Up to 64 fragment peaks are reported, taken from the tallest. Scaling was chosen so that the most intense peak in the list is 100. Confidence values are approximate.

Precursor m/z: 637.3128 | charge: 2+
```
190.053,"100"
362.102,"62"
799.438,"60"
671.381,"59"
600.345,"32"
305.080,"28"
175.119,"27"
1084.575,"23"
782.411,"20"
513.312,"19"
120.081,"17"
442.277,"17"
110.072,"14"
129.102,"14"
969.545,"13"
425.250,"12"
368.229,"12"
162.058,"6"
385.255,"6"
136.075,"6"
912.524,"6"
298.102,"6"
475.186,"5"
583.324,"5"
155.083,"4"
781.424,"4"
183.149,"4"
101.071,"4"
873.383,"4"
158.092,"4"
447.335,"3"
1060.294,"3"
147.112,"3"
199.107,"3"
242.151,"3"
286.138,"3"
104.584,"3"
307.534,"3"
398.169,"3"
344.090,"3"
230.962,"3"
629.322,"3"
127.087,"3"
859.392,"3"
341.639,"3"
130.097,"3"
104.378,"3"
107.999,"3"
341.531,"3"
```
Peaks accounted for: immonium Q (101.071) | int. GP-CO (127.087) | int. GP (155.083) | y1-NH3+ (158.092) | a1+ (162.058) | y1+ (175.119) | b1+ (190.053) | int. LQ (242.151) | int. DGL (286.138) | b3-CH4SO+ (298.102) | b2+ (305.080) | b3-H2O+ (344.090) | b3+ (362.102) | y3-NH3+ (368.229) | y3+ (385.255) | y4-NH3+ (425.250) | y4+ (442.277) | b4+ (475.186) | y5+ (513.312) | y6-NH3+ (583.324) | y6+ (600.345) | y7+ (671.381) | y8-H2O+ (781.424) | y8-NH3+ (782.411) | y8+ (799.438) | y9+ (912.524) | y10+ (969.545) | y11+ (1084.575)
Match: [+42.0106]-M[+15.9949]DGLQASAGPLR
ID confidence: secure, 99%
Calculated monoisotopic mass: 1272.6132 Da
Mass error: -1.7 ppm
Explained intensity: 84%
Bond coverage: 10 of 11
Organism: Homo sapiens
Precursor neutral mass: 1272.611 Da

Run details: The biological material was derived from Homo sapiens. The sample: strain: primary human umbilical vein endothelial cells (HUVEC); material: cells; extract: nuclear protein fraction; treatment: untreated control; method: Q Exactive, data-dependent label-free. Proteins were proteolysed with trypsin. Fragmentation used: HCD.